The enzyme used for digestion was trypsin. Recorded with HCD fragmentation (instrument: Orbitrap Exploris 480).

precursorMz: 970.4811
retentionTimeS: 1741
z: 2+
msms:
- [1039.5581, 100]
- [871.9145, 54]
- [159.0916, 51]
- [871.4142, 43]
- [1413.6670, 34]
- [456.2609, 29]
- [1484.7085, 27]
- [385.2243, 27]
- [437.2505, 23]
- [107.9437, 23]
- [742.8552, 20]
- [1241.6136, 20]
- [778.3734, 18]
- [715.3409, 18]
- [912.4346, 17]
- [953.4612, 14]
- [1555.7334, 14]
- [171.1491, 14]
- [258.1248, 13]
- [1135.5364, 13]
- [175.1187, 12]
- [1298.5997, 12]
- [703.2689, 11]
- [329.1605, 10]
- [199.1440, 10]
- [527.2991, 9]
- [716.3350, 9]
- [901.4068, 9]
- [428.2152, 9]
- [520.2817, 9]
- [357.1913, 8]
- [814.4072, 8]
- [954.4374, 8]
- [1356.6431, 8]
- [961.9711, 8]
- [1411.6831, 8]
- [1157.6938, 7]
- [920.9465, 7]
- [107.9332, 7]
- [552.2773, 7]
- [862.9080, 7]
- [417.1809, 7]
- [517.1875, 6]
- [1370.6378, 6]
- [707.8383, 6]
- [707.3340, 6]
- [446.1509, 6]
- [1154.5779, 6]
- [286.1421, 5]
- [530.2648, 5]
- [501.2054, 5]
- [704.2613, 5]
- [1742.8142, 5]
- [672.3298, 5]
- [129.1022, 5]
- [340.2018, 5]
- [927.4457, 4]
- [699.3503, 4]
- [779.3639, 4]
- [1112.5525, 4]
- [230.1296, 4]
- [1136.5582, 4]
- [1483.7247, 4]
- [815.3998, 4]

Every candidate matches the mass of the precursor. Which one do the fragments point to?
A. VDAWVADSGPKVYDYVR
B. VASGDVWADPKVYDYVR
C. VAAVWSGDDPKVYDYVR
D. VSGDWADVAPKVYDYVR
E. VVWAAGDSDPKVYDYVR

Choice E, VVWAAGDSDPKVYDYVR. Looking at matched b and y ions, we get 10 for A, 11 for B, 13 for C, 9 for D and 24 for E.

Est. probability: 0.99
Peak annotations: {"immonium W": 159.0916, "a2": 171.1491, "y1": 175.1187, "b2": 199.1440, "WA-CO internal": 230.1296, "WA internal": 258.1248, "WAA internal": 329.1605, "VWA internal": 357.1913, "b3": 385.2243, "SDPK internal": 428.2152, "y3": 437.2505, "b4": 456.2609, "y8^2": 520.2817, "b5": 527.2991, "y4": 552.2773, "b7": 699.3503, "y12^2": 707.3340, "y12^2 M+1": 707.8383, "y5": 715.3409, "y13^2": 742.8552, "y14^2": 778.3734, "y6": 814.4072, "y15-NH3^2": 862.9080, "y15^2": 871.4142, "y15^2 M+1": 871.9145, "b9": 901.4068, "y16-NH3^2": 912.4346, "y16^2": 920.9465, "precursor-NH3^2": 961.9711, "y8": 1039.5581, "y9": 1154.5779, "y10": 1241.6136, "y11": 1356.6431, "y12": 1413.6670, "y13": 1484.7085, "y14": 1555.7334}